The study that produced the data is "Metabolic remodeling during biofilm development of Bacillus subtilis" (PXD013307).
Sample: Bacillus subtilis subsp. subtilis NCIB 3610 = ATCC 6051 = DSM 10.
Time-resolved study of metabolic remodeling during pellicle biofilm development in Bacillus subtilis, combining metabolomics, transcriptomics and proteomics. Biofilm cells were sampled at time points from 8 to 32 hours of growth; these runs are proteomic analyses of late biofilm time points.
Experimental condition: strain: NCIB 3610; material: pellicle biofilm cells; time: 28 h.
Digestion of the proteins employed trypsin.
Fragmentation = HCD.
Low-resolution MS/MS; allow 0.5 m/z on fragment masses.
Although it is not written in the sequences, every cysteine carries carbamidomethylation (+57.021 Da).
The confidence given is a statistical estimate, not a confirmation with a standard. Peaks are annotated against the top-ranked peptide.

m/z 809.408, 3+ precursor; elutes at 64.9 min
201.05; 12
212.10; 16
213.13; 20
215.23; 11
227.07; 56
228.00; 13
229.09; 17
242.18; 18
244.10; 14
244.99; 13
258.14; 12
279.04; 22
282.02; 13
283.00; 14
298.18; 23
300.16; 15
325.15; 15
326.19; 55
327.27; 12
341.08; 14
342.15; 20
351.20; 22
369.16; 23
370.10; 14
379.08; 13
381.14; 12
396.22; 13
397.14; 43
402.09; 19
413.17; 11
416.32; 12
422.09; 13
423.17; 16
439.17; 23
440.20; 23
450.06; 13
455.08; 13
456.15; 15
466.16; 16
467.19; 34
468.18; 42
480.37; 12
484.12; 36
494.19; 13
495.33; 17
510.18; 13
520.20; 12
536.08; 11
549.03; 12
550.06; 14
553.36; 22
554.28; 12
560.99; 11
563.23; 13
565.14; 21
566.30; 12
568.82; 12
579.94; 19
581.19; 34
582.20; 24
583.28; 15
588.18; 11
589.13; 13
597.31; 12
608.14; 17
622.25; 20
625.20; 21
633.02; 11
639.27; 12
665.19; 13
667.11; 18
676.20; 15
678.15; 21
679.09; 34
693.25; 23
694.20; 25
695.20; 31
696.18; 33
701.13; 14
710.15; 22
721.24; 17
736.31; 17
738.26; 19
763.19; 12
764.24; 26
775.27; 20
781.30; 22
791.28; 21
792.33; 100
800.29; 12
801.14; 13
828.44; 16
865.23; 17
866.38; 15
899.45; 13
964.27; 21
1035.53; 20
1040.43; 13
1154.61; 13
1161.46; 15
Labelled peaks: y4 = 550.06, y5 = 736.31, y6 = 865.23, y7 = 964.27, y8 = 1035.53, b2 = 213.13, b3 = 300.16, b8 = 828.44, b13 2+ = 696.18
ID: LVSVFPNAVIYTSAVEWDEMR (prob. 90%)
Mods: none; Elemental formula: C111H168N26O33S; Theoretical neutral mass: 2425.1988 Da; Backbone bonds with an ion: 8 of 20; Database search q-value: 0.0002; Protein: Probable quorum-quenching lactonase YtnP (ytnP, O34760); Taxon: Bacillus subtilis; Precursor neutral mass: 2425.202 Da